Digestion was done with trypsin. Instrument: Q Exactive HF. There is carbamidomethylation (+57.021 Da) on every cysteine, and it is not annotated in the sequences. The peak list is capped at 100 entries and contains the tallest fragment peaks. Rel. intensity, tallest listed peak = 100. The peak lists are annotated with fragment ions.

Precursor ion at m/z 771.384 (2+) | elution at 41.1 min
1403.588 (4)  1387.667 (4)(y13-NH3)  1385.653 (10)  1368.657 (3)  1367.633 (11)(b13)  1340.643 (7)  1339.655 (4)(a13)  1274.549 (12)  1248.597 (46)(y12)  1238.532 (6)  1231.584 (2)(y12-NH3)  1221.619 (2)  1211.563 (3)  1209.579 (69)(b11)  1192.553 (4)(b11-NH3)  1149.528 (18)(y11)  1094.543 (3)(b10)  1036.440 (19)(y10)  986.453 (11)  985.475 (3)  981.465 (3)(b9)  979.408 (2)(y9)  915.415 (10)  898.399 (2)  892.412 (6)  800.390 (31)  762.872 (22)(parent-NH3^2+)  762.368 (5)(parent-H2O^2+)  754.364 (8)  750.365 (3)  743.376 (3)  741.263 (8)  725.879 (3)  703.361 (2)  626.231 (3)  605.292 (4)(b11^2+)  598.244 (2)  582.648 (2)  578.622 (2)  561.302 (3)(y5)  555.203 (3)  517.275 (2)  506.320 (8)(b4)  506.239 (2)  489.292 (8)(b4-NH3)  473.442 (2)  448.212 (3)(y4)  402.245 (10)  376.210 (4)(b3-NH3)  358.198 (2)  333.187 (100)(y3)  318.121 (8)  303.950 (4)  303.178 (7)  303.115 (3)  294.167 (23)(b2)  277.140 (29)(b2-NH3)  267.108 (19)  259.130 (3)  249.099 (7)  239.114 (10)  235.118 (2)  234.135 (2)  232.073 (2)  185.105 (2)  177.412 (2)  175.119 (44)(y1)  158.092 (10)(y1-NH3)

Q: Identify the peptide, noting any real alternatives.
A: HRVIGSGCNLDSAR (99%)

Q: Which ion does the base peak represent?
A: That peak, m/z 333.187, is y3: the last 3 residues (SAR), charge 1+.

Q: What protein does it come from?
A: L-lactate dehydrogenase B chain (LDHB, P07195), residues 157 to 170.